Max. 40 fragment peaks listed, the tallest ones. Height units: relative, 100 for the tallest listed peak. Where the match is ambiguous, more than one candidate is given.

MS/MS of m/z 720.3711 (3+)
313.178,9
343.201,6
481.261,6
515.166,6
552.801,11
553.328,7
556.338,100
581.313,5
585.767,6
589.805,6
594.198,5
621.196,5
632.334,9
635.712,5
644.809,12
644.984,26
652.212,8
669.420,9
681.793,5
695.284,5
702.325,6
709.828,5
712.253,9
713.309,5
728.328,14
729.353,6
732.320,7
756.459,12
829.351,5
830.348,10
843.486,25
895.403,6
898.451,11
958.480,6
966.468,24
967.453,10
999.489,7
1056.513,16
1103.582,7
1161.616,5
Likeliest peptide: KVPVEESETGPYSSIPSKPK, near certain, 99%
PTMs: none
Elemental formula: C96H155N23O33
Precursor error: -11.2 ppm
Explained intensity: 51%
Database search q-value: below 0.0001
Precursor neutral mass: 2158.091 Da
Annotation: 556.338: y5; 843.486: y8; 966.468: y18++; 1056.513: b10; 756.459: y7; 898.451: b8; 669.420: y6; 1103.582: y10; 553.328: b5; 999.489: b9; 958.480: b18++; 702.325: b13++

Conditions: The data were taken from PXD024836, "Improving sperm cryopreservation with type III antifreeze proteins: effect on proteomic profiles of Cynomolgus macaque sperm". The study asks how antifreeze protein III (AFP III) protects cynomolgus macaque sperm during cryopreservation. Sperm proteomes of three groups were compared: fresh sperm, sperm frozen-thawed without AFP III, and sperm frozen-thawed with 0.1 µg/ml AFP III. The sample: organism: Macaca fascicularis; material: sperm. The protease used was trypsin. Mass spectrometer used: timsTOF Pro.